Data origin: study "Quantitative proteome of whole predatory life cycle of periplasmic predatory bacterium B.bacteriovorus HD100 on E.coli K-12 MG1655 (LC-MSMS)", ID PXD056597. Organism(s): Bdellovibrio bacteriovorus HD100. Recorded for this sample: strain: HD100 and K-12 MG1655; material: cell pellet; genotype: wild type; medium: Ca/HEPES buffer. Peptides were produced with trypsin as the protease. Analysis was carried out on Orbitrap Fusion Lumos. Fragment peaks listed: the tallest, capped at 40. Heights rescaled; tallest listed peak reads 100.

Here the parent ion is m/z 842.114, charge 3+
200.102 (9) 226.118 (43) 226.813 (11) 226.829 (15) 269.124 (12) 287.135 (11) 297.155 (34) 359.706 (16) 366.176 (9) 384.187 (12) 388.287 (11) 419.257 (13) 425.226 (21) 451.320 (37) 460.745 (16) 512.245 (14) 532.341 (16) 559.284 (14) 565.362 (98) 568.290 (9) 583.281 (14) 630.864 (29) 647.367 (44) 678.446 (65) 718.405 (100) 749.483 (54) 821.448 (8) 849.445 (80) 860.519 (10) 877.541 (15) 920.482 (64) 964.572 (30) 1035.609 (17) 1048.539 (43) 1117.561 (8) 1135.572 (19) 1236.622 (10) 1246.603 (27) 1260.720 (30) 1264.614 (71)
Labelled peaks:
451.32	y1 +K(+304.21)
565.36	y2 +N
678.45	y3 +I
749.48	y4 +A
877.54	y5 +Q
964.57	y6 +S
1035.61	y7 +A
1260.72	y9 +PQ
630.86	y9(2+)
419.26	b1 +(+304.21)-N
532.34	b2 +I
647.37	b3 +D
718.41	b4 +A
849.45	b5 +M
920.48	b6 +A
1048.54	b7 +Q
1135.57	b8 +S
1264.61	b9 +E
860.52	y5-NH3
1117.56	b8-H2O
1246.60	b9-H2O
821.45	a5
1236.62	a9
200.10	internal AQ
226.12	internal PQ
269.12	internal AQS-H2O
287.14	internal AQS
297.16	internal PQA
384.19	internal PQAS
512.25	internal PQASQ
583.28	internal PQASQA
Match: (+304.21)-NIDAMAQSEPQASQAINK(+304.21) 0.99
Modified residues: a TMTpro tag on the N-terminus and a TMTpro tag on K18
Molecular formula: C94[13C]14H180N26[15N]4O36S
Calculated mass: 2523.3248 Da
Share of listed intensity explained: 90%
Cleavages seen: 16 of 17
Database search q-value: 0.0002
Protein match: Putative solute-binding periplasmic protein of ABC transport (ssuA, Q6MJM3)
Position in protein: 194-211
Precursor neutral mass: 2523.320 Da
Order not shown by the fragments: P10-Q11